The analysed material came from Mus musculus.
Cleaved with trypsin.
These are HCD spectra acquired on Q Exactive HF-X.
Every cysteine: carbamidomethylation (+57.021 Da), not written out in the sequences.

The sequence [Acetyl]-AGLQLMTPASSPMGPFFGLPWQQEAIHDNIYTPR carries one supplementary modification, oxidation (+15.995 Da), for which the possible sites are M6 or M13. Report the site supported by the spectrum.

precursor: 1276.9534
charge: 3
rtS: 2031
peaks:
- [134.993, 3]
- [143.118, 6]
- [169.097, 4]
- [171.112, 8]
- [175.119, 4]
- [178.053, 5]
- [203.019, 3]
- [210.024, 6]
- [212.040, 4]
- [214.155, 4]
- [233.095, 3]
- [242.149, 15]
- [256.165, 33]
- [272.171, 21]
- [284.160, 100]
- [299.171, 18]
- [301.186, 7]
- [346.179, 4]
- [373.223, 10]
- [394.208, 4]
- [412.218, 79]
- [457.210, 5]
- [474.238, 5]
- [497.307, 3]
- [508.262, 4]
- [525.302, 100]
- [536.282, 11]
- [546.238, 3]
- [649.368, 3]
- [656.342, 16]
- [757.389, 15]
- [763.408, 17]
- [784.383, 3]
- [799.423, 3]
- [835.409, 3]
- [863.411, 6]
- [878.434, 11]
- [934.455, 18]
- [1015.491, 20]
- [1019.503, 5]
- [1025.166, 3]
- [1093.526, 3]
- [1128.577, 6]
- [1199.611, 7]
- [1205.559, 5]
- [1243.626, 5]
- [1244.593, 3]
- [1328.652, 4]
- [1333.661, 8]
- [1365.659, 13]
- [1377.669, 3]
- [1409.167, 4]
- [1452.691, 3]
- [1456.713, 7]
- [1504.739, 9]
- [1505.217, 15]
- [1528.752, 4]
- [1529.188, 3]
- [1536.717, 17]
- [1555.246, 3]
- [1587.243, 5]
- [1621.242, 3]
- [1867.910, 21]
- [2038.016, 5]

The modified site is M13, giving [Acetyl]-AGLQLMTPASSPM[Oxidation]GPFFGLPWQQEAIHDNIYTPR. Evidence: b(6) at 656.342, b(7) at 757.389 and y(27)²⁺ at 1536.717. Fits M13. Does not fit M6.

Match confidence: confident
Interpreted peaks: 175.119 (y(1)), 272.171 (y(2)), 373.223 (y(3)), 536.282 (y(4)), 649.368 (y(5)), 763.408 (y(6)), 878.434 (y(7)), 1015.491 (y(8)), 1128.577 (y(9)), 1199.611 (y(10)), 1328.652 (y(11)), 1456.713 (y(12)), 1867.910 (y(15)), 934.455 (y(15)²⁺), 2038.016 (y(17)), 1019.503 (y(17)²⁺), 1243.626 (y(21)²⁺), 1365.659 (y(23)²⁺), 1409.167 (y(24)²⁺), 1452.691 (y(25)²⁺), 1536.717 (y(27)²⁺), 1587.243 (y(28)²⁺), 284.160 (b(3)), 412.218 (b(4)), 525.302 (b(5)), 656.342 (b(6)), 757.389 (b(7)), 784.383 (y(13)-NH3²⁺), 1333.661 (y(23)-CH4SO²⁺), 1504.739 (y(27)-CH4SO²⁺), 394.208 (b(4)-H2O), 256.165 (a(3)), 497.307 (a(5)), 143.118 (internal GL-CO), 169.097 (internal PA), 171.112 (internal GL), 214.155 (internal LQ-CO), 233.095 (internal MT), 242.149 (internal LQ), 299.171 (internal GLQ), 346.179 (internal LMT), 474.238 (internal QLMT), 546.238 (internal PM[Oxidation]GPF)